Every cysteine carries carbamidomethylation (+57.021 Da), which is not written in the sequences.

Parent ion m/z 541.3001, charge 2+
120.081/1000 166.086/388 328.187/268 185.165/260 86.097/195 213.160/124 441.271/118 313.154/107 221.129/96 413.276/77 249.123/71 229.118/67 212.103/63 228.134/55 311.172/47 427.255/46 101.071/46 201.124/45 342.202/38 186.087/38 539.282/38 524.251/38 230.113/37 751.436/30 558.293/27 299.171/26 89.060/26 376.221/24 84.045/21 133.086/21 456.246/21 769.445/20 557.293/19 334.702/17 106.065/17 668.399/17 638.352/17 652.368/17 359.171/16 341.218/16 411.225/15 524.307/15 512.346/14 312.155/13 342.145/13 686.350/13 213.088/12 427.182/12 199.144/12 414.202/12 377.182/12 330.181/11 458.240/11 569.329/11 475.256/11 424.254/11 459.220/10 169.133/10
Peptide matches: {"VIDIVQTFF": "very strong"}
Monoisotopic mass: 1080.5855 Da | Matched intensity: 85% | Bond coverage: 6 of 8 | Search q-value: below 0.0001 | Protein: Amino acid aldolase or racemase (H16_B1211, Q0K1X3) | Measured neutral mass: 1080.586 Da
Fragment annotation: {"imm(F)": 120.081, "y(1)": 166.086, "b(3)": 328.187, "a(2)": 185.165, "imm(L/I)": 86.097, "b(2)": 213.160, "b(4)": 441.271, "y(2)": 313.154, "internal TF-CO": 221.129, "a(4)": 413.276, "internal TF": 249.123, "internal ID": 229.118, "internal QT-H2O": 212.103, "internal VQ": 228.134, "imm(Q)": 101.071, "internal ID-CO": 201.124, "internal IDI": 342.202, "y(4)-H2O": 524.251, "internal QT": 230.113, "b(7)-H2O": 751.436, "imm(Q-NH3)": 84.045, "internal DIVQ": 456.246, "b(7)": 769.445, "b(6)": 668.399, "internal QTF-H2O": 359.171, "internal IVQ": 341.218, "y(3)": 414.202, "internal QTF": 377.182}

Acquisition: Species of origin: Cupriavidus necator H16. Sample conditions: strain: H16 (DSM 428); genome: GCA_000009285.2; material: whole cells; setting: chemostat steady state; medium: minimal medium, ammonium limitation (fructose carbon source); dilution rate: 0.25 per hour. The protease here was trypsin. Instrument: Q Exactive HF (fragmentation by HCD).